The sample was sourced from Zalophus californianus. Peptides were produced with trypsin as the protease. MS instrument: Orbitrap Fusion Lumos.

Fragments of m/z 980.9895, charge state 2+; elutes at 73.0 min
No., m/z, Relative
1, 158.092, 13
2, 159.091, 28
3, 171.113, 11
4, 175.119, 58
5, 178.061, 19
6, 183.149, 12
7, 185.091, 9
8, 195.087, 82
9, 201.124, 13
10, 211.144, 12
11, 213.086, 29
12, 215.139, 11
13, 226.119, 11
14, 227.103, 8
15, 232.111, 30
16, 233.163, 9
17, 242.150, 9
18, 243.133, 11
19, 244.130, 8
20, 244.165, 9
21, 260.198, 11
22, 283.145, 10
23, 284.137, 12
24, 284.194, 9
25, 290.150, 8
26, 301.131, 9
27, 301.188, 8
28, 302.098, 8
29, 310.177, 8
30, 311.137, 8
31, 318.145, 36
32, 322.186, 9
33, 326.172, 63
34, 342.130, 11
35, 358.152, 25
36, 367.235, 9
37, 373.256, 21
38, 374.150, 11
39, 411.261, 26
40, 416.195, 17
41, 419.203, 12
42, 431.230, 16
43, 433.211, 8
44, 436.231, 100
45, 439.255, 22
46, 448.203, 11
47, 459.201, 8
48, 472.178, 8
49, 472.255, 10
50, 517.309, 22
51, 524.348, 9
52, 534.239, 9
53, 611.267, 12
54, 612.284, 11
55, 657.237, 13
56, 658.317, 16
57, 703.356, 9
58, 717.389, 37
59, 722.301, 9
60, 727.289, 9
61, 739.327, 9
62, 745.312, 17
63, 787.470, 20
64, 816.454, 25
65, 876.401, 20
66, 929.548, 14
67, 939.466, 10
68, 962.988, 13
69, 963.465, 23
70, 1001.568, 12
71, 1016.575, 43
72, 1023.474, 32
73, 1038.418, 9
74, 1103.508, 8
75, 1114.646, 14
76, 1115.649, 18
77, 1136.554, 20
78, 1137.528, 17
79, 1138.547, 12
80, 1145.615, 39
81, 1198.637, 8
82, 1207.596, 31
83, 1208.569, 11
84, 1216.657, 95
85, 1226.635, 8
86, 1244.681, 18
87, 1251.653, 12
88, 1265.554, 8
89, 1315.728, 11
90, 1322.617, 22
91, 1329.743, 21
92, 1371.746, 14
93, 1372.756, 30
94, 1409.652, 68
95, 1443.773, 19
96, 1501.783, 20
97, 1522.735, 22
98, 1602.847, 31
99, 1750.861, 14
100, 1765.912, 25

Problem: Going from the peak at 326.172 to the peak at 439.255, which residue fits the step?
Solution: The gap amounts to 113.083; the matching residue is leucine or isoleucine (L/I) at residue mass 113.084.

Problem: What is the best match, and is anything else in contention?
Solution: LPDLISDALFC(cam)NGQIER
Confidence: strong, 90%

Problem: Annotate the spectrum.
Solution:
175.119  y1
876.401  y7
1023.474  y8
1136.554  y9
1207.596  y10
1322.617  y11
1409.652  y12
1522.735  y13
1750.861  y15
211.144  b2
326.172  b3
439.255  b4
158.092  y1-NH3
183.149  a2
411.261  a4

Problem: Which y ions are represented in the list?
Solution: y1, y7, y8, y9, y10, y11, y12, y13 and y15.

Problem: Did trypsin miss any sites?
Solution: Missed cleavages: none.

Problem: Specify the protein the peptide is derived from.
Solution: Neurexin-1 (NRXN1, A0A6J2FE81), residues 1062 to 1078.

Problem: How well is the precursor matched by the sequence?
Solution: The m/z should be 980.9935 in theory, so the error is -4.1 ppm.